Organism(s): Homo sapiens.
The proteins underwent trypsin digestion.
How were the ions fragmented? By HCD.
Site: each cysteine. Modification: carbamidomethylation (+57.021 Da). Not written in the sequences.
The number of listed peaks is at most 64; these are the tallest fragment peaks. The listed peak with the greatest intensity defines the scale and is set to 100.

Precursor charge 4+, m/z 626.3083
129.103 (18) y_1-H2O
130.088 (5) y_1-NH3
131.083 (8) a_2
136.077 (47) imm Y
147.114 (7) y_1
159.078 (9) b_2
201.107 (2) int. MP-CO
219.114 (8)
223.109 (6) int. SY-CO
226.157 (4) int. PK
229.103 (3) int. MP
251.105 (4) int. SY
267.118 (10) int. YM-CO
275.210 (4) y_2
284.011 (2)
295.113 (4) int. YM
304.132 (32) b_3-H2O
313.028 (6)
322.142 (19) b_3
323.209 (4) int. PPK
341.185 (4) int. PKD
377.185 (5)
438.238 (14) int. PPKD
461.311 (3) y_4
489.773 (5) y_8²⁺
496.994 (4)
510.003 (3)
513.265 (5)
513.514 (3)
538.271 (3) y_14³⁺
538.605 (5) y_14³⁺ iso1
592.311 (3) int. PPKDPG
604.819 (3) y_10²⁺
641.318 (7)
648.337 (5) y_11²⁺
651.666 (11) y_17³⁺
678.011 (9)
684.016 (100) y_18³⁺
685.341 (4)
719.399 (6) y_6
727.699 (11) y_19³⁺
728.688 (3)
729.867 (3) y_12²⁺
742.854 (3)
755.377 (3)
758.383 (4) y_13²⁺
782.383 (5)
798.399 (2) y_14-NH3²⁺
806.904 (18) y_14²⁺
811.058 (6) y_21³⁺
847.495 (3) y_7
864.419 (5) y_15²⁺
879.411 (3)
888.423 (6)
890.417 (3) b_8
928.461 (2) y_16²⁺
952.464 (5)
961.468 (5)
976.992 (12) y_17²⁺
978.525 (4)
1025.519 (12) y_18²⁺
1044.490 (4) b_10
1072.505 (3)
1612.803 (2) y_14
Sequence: ASYMPPKDPGYSTEMKEESVKK (99%)
Modified residues: none; Formula: C109H172N26O37S2; Calculated monoisotopic mass: 2501.1818 Da; Precursor mass error: +8.9 ppm; Intensity explained: 82%; Protein match: Mitochondrial enolase superfamily member 1 (ENOSF1, Q7L5Y1); Location: 404-425; Organism: Homo sapiens; Measured neutral mass: 2501.204 Da; Residues the ladder does not order: T13-E14, S19-V20